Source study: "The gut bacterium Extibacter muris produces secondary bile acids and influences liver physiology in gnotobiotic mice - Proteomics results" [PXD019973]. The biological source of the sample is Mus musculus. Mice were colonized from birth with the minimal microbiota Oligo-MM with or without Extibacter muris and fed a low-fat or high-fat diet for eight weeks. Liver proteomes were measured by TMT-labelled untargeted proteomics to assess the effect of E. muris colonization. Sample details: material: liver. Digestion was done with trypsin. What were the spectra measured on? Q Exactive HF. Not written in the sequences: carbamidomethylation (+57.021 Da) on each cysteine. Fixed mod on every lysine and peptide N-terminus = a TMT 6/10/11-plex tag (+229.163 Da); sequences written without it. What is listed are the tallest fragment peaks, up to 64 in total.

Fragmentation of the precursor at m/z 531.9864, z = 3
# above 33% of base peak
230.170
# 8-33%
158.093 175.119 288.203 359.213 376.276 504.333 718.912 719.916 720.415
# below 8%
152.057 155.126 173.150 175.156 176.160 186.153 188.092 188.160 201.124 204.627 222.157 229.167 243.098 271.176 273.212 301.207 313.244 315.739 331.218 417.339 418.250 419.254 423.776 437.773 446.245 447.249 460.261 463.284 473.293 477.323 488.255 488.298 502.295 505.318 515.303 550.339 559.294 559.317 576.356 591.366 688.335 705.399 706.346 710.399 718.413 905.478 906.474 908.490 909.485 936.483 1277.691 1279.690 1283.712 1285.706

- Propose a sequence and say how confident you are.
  {"AKSEENTK": "99%"}

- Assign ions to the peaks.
  230.170: whole tag; 273.212: a1; 301.207: b1; 376.276: y1; 437.773: b4^2+; 477.323: y2; 502.295: b5^2+; 559.317: b6^2+; 591.366: y3; 720.415: y4; 936.483: y6

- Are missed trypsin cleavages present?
  Yes; the enzyme missed 1, after K2.

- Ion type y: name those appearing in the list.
  y1, y2, y3, y4 and y6.

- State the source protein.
  Hsc70-interacting protein (St13, Q99L47), residues 49 to 56.

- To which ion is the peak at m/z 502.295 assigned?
  m/z 502.295 represents b5^2+, namely the first 5 residues (AKSEE), charge 2+.